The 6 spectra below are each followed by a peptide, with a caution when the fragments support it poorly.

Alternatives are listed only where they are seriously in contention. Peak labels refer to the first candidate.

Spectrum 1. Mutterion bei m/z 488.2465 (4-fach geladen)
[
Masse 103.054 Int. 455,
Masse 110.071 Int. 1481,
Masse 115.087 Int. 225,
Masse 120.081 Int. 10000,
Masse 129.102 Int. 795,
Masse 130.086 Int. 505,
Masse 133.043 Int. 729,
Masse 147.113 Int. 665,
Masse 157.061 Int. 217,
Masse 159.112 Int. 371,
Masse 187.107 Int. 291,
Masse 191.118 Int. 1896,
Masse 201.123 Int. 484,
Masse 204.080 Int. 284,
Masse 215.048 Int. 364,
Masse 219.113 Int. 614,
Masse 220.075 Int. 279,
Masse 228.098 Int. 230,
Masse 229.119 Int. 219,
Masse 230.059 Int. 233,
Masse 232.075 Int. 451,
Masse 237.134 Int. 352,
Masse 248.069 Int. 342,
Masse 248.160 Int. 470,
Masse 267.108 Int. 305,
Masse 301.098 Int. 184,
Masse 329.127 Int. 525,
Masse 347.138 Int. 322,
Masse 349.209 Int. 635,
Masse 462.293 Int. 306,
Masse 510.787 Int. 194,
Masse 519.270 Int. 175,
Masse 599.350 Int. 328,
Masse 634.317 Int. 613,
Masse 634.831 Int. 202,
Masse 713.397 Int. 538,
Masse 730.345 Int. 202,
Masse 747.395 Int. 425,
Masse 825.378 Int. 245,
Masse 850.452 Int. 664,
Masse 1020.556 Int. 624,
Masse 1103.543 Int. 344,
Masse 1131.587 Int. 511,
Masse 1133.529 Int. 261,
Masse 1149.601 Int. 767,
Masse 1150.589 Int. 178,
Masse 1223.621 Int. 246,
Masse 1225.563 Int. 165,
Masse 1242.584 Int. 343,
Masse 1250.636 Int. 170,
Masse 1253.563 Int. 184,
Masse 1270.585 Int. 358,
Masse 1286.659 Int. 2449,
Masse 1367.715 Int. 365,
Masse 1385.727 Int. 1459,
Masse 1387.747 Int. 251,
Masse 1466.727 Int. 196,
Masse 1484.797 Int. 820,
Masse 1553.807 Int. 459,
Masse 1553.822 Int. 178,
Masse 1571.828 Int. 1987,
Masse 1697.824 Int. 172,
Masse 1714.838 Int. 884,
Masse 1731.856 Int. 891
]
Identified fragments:
147.113 → y1 +K
248.160 → y2 +T
349.209 → y3 +T
462.293 → y4 +L
599.350 → y5 +H
713.397 → y6 +N
850.452 → y7 +H
1020.556 → y9 +GL
510.787 → y9(2+)
1149.601 → y10 +E
1286.659 → y11 +H
1385.727 → y12 +V
1484.797 → y13 +V
1571.828 → y14 +S
1731.856 → y15 +C(+57.02)
219.113 → b2 +FA
129.102 → y1-H2O
130.086 → y1-NH3
1131.587 → y10-H2O
634.831 → y11-H2O(2+)
1367.715 → y12-H2O
1553.822 → y14-H2O
1714.838 → y15-NH3
191.118 → a2
159.112 → int. SV-CO
187.107 → int. SV
204.080 → int. AC(+57.02)-CO
220.075 → int. C(+57.02)S-CO
230.059 → int. C(+57.02)S-H2O
232.075 → int. AC(+57.02)
237.134 → int. VH
248.069 → int. C(+57.02)S
267.108 → int. HE
329.127 → int. C(+57.02)SV-H2O
347.138 → int. C(+57.02)SV
110.071 → Imm-H
120.081 → Imm-F
133.043 → Imm-C(cam)
Top hit: FAC(+57.02)SVVHEGLHNHLTTK, probability 99%
Chemical formula: C85H132N26O25S; Share of listed intensity explained: 83%; Cleavage: one end was not made by the enzyme; Residues the ladder does not order: F1-A2, G9-L10

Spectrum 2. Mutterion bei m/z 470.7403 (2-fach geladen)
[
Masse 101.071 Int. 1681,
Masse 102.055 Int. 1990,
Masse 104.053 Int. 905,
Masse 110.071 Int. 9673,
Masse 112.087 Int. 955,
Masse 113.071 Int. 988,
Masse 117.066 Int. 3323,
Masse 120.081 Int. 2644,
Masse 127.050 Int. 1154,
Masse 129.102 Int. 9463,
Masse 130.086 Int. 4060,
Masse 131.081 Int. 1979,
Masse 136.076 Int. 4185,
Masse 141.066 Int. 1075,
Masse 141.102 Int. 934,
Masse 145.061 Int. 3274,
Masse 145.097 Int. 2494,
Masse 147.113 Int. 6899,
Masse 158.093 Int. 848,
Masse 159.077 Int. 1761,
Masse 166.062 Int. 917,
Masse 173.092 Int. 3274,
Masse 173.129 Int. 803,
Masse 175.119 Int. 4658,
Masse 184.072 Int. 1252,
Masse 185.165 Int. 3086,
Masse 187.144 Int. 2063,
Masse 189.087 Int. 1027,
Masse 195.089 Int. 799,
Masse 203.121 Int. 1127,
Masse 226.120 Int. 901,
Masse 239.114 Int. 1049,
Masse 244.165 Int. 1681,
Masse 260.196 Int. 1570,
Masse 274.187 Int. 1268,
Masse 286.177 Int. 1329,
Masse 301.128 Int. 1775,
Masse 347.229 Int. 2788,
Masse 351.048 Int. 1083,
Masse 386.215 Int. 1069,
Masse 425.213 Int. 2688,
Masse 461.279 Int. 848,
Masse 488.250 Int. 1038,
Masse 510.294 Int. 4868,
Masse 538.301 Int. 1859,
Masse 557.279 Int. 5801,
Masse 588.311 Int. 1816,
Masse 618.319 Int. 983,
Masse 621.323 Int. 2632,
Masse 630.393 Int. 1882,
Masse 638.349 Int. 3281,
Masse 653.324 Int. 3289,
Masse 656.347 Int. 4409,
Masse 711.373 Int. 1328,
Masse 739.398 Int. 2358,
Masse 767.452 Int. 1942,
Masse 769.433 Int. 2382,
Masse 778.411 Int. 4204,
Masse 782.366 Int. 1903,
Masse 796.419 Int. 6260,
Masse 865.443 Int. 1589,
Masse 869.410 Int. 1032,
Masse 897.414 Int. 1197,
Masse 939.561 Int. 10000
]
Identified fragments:
147.113 → y1 +K
260.196 → y2 +L
347.229 → y3 +S
510.294 → y4 +Y
638.349 → y5 +Q
739.398 → y6 +T
796.419 → y7 +G
145.061 → b2 +GS
129.102 → y1-H2O
130.086 → y1-NH3
621.323 → y5-NH3
778.411 → y7-H2O
865.443 → y8-H2O
127.050 → b2-H2O
184.072 → b3-H2O
117.066 → a2
101.071 → Imm-Q
136.076 → Imm-Y
Top hit: GSGTQYSLK, probability 99%
Chemical formula: C40H65N11O15; Share of listed intensity explained: 40%; Cleavage: one end was not made by the enzyme; Residues the ladder does not order: G1-S2

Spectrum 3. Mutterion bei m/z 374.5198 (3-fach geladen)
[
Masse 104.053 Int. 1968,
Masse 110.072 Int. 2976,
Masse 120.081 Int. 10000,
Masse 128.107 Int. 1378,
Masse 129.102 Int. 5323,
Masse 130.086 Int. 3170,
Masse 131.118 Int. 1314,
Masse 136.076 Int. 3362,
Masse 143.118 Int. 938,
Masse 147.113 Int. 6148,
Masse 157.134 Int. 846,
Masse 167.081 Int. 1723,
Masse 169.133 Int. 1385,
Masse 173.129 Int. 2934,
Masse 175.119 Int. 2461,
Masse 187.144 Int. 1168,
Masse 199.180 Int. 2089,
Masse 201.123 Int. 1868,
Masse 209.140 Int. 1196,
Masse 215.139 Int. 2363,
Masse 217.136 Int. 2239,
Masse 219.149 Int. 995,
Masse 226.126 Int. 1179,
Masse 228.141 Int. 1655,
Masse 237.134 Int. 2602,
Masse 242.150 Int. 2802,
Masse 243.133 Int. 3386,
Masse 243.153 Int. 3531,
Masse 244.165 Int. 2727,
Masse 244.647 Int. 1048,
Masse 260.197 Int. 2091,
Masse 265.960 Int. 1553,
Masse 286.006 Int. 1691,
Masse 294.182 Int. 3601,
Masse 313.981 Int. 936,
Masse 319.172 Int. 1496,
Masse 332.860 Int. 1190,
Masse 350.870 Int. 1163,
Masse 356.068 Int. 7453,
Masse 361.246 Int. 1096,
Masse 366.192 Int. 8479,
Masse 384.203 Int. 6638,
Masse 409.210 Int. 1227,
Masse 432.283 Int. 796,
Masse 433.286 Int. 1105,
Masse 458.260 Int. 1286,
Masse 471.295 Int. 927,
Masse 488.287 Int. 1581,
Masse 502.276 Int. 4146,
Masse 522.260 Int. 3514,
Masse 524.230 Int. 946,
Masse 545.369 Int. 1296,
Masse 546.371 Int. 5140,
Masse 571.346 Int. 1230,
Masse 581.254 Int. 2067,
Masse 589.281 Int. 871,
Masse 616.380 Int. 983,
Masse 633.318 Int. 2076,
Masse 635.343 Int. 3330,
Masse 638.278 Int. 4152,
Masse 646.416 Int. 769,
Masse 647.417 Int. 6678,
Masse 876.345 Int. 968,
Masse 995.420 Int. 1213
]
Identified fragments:
147.113 → y1 +K
294.182 → y2 +F
409.210 → y3 +D
524.230 → y4 +D
581.254 → y5 +G
638.278 → y6 +G
237.134 → b2 +HV
384.203 → b3 +F
129.102 → y1-H2O
130.086 → y1-NH3
366.192 → b3-H2O
209.140 → a2
110.072 → Imm-H
120.081 → Imm-F
Top hit: HVFVGGDDFK selected as M+1, probability 99%
Chemical formula: C52H73N13O15; Share of listed intensity explained: 36%; Residues the ladder does not order: H1-V2

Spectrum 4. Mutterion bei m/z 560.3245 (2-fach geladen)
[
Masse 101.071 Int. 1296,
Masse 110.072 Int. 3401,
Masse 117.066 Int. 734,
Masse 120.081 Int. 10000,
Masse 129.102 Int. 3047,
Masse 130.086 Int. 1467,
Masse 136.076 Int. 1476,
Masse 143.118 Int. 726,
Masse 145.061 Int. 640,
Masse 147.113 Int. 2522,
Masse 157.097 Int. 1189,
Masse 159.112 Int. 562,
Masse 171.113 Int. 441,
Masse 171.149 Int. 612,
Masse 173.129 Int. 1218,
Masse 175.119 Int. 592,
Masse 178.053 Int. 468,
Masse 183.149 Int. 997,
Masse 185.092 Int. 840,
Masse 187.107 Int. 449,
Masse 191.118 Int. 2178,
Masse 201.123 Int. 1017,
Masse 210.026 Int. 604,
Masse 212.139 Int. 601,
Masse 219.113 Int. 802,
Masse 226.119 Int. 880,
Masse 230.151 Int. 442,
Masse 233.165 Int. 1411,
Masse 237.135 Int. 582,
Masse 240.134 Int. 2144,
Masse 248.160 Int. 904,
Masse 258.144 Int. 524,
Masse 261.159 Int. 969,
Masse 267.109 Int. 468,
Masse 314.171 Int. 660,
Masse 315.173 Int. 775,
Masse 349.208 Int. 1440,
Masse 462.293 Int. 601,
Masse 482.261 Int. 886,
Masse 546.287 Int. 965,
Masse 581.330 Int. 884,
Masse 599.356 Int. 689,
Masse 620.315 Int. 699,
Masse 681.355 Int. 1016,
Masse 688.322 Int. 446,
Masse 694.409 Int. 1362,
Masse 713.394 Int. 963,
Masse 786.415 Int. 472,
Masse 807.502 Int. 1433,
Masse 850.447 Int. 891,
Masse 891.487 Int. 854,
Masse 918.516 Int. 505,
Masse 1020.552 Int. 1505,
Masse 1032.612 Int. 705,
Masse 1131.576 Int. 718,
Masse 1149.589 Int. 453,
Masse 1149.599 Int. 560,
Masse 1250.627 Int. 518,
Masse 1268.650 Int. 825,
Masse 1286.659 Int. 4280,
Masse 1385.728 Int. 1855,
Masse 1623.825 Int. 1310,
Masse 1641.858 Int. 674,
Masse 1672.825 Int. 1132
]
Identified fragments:
147.113 → y1 +K
482.261 → y4 +YTA
581.330 → y5 +V
694.409 → y6 +L
807.502 → y7 +L
1032.612 → y9 +PQ
185.092 → b2 +SP
129.102 → y1-H2O
130.086 → y1-NH3
201.123 → y2-NH3
157.097 → a2
101.071 → Imm-Q
136.076 → Imm-Y
Top hit: SPQLLVYTAK, probability 75%

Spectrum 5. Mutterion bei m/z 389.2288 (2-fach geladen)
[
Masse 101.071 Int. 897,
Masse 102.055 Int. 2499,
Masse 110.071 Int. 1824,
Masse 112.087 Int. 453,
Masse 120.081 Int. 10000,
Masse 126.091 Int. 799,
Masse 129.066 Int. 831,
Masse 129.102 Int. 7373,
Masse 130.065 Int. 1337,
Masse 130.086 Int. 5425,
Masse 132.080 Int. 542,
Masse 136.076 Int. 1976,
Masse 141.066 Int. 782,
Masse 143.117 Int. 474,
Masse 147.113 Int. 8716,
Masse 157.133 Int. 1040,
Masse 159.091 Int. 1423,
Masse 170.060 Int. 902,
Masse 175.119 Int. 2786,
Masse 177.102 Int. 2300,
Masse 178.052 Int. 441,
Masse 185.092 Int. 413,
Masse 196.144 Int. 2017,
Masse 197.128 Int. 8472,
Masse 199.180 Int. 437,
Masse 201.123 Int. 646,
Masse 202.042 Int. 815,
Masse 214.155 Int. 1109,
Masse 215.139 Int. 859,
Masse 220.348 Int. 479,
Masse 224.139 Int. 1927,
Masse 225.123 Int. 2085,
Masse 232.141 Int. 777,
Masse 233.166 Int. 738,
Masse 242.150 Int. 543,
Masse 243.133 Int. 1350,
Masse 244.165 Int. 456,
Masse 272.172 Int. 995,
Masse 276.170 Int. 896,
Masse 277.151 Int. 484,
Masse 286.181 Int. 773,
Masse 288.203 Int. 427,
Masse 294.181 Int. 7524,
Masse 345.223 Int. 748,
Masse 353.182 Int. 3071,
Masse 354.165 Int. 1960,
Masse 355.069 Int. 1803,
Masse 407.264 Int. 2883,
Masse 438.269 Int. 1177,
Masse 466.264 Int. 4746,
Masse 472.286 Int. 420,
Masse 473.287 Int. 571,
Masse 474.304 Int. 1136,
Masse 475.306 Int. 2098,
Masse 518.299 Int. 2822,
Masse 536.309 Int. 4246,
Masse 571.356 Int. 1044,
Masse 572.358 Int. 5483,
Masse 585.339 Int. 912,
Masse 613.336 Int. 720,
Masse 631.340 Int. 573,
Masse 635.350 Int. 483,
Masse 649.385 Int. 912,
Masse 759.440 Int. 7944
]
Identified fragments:
147.113 → y1 +K
407.264 → y3 +FI
536.309 → y4 +E
242.150 → b3 +LAG
631.340 → b6 +EFI
129.102 → y1-H2O
130.086 → y1-NH3
518.299 → y4-H2O
224.139 → b3-H2O
353.182 → b4-H2O
613.336 → b6-H2O
157.133 → a2
214.155 → a3
102.055 → Imm-E
120.081 → Imm-F
Top hit: LAGEFIK, probability 25%; alternatively LAGEIFK, probability 5%

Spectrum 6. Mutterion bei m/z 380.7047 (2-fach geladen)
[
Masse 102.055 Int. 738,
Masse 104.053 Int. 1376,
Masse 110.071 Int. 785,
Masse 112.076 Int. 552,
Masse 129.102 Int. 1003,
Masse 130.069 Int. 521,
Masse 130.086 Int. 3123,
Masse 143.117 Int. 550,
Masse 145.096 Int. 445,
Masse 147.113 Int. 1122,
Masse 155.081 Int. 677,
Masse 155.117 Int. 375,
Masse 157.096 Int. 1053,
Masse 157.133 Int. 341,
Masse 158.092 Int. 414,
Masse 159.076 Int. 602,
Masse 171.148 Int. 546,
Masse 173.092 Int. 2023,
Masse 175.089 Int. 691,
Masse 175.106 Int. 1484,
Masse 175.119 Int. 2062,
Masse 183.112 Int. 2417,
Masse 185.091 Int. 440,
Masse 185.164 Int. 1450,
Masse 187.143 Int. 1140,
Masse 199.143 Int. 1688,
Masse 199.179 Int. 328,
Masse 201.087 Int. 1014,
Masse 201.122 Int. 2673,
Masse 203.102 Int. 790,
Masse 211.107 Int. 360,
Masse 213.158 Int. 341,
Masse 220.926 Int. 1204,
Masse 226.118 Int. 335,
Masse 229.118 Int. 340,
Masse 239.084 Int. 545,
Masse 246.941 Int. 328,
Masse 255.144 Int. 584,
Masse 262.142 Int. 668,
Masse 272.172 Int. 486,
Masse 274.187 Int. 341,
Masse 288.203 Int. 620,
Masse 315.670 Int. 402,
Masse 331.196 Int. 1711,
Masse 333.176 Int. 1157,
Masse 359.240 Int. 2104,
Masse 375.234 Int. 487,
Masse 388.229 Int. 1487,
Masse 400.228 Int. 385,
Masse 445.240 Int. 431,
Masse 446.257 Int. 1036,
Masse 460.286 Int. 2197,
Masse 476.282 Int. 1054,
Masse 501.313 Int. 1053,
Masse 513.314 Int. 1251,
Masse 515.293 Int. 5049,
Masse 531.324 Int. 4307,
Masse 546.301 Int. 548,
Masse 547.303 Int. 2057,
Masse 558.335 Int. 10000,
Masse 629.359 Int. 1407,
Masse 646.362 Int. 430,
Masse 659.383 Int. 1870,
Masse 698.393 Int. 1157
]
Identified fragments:
147.113 → y1 +K
331.196 → y3 +PS
445.240 → y4 +N
629.359 → y6 +AI
129.102 → y1-H2O
130.086 → y1-NH3
175.089 → a2
104.053 → Imm-M
Top hit: MAINPSK, probability 75%

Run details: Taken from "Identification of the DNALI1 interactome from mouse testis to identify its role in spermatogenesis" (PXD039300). The biological source of the sample is Mus musculus. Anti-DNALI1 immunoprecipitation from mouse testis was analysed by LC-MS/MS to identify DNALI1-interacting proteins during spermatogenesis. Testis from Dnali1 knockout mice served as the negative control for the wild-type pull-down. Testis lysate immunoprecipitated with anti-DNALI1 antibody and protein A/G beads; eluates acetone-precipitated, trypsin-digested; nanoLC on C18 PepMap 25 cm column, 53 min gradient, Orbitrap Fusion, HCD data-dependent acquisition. Cleaved with trypsin. These are deconvoluted peaks, so an ion of higher charge, the precursor included, can appear at its 1+ m/z.